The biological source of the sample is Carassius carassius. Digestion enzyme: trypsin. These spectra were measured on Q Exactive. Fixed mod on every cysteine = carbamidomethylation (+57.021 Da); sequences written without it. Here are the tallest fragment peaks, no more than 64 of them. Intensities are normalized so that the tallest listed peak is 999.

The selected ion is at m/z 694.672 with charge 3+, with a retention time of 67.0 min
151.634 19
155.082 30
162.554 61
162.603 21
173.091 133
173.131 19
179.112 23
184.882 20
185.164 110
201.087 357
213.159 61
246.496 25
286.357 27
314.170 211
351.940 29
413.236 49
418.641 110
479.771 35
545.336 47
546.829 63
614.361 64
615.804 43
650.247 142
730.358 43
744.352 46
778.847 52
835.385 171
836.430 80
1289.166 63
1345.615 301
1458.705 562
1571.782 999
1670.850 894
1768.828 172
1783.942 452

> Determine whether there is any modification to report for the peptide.
Yes, it bears phosphorylation on S13.

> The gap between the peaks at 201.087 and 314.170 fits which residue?
The gap comes to 113.083. The residue that fits is leucine or isoleucine (L/I), residue mass 113.084.

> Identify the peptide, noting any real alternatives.
AEIVLIDEDDEKS[+79.9663]LREK
Estimated probability: 0.99

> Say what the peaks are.
m/z 545.336: y4
m/z 778.847: y12 2+
m/z 835.385: y13 2+
m/z 1768.828: y14
m/z 201.087: b2
m/z 314.170: b3
m/z 413.236: b4
m/z 614.361: y5-H3PO4
m/z 615.804: y10-H3PO4 2+
m/z 1345.615: y11-H3PO4
m/z 1458.705: y12-H3PO4
m/z 1571.782: y13-H3PO4
m/z 1670.850: y14-H3PO4
m/z 1783.942: y15-H3PO4
m/z 173.091: a2
m/z 185.164: IV-CO internal
m/z 213.159: IV internal

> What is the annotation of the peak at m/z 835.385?
m/z 835.385 is labelled y13 2+, which refers to the last 13 residues (LIDEDDEKSLREK), charge 2+.

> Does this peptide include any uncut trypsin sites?
Missed cleavage count: 2; located after K12 and R15.

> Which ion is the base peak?
The identity of the m/z 1571.782 peak is y13-H3PO4: the last 13 residues (LIDEDDEKSLREK), charge 1+ after loss of phosphoric acid.